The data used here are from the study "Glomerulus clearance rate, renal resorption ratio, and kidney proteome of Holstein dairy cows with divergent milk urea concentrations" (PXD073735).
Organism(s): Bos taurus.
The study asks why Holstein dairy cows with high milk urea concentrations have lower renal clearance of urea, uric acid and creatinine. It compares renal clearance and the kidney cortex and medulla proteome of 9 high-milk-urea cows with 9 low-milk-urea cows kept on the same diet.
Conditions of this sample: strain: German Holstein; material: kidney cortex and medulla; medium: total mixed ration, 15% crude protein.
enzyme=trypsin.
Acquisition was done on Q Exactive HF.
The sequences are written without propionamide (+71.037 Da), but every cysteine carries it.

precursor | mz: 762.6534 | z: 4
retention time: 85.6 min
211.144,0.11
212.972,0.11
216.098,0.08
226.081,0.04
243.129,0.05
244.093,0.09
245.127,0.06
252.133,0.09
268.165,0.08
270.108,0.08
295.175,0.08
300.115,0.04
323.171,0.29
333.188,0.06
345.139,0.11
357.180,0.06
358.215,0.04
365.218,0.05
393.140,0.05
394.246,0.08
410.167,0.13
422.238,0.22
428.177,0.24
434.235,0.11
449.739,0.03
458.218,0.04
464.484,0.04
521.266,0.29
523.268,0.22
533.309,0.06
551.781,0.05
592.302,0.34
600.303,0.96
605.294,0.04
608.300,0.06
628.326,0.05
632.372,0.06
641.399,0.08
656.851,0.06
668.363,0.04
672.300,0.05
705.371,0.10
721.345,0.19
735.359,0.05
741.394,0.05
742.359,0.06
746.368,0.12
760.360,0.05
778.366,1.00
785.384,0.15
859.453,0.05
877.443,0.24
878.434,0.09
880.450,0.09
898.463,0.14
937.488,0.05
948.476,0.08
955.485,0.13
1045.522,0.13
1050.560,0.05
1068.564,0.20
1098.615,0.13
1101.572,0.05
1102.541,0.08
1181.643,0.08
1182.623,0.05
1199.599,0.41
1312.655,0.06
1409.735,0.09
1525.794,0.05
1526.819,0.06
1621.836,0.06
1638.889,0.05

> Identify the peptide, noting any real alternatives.
GPDSAPFLLGLLTNELPLPGPAVGEASTSAR, very high

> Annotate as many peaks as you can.
778.366	y8
600.303	y13 2+
1199.599	y13
592.302	y6
521.266	y5
323.171	internal PGPA
877.443	y9
428.177	b5
422.238	internal PGPAV
523.268	y11 2+
1068.564	b11
721.345	y7
785.384	b8
898.463	b9
955.485	b10
1045.522	y11
410.167	b5-H2O
434.235	y4
345.139	internal TNE
211.144	internal LP
705.371	y15 2+
1409.735	y15
244.093	internal NE
880.450	b9-H2O
252.133	y5-H2O 2+
1102.541	y12
270.108	b3
216.098	internal TN
948.476	y10
268.165	internal LPG
1181.643	b12
641.399	internal PFLLGL
656.851	y14 2+
533.309	internal PLPGPA
333.188	y3
1621.836	b16-NH3
245.127	internal PF
365.218	internal PLPG
551.781	y12 2+
937.488	b10-H2O
760.360	y8-H2O
1525.794	b15
672.300	b7
1050.560	b11-H2O
1638.889	b16
358.215	internal PFL
226.081	internal NE-H2O

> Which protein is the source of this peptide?
Iron-sulfur cluster assembly factor IBA57, mitochondrial (IBA57, E1BC94), residues 63 to 93.

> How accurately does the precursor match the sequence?
Calculated m/z 762.6567 implies an error of -4.3 ppm.

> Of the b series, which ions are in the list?
b3, b5, b7, b8, b9, b10, b11, b12, b15 and b16.

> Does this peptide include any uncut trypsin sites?
It has none.